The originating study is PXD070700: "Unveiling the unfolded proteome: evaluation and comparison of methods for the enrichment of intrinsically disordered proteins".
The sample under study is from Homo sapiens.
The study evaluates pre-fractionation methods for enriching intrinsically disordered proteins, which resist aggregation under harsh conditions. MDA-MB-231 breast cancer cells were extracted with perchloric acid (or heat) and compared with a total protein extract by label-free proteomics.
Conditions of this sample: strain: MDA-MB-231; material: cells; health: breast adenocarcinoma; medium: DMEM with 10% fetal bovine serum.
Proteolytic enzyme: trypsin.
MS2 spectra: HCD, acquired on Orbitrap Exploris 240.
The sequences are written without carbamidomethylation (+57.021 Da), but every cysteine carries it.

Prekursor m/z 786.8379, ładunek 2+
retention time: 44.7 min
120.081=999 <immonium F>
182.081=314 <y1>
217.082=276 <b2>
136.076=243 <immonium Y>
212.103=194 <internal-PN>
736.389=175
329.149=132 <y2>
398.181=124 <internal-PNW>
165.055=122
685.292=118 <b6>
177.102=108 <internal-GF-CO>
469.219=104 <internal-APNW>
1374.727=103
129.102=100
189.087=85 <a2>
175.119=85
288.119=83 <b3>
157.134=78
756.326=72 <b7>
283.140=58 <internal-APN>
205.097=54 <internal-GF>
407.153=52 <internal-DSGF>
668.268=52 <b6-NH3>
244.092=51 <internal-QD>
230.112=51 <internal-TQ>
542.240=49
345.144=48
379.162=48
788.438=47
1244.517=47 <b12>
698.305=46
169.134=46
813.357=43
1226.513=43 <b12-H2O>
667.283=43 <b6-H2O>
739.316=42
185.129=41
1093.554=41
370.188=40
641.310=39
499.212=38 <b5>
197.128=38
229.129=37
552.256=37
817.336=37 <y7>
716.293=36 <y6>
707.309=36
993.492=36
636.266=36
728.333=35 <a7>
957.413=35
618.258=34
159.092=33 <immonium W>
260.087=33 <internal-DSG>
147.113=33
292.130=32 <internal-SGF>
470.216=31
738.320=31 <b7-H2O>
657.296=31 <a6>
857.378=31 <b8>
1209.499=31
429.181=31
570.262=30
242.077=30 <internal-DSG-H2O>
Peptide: SEAPNWATQDSGFY [99%]
Formula: C70H93N17O25
Monoisotopic mass: 1571.6529 Da
Backbone bonds with an ion: 8 of 13
Protein match: Eukaryotic translation initiation factor 3 subunit E (EIF3E, P60228)
Position in protein: 432-445
Organism: Homo sapiens
Measured neutral mass: 1571.661 Da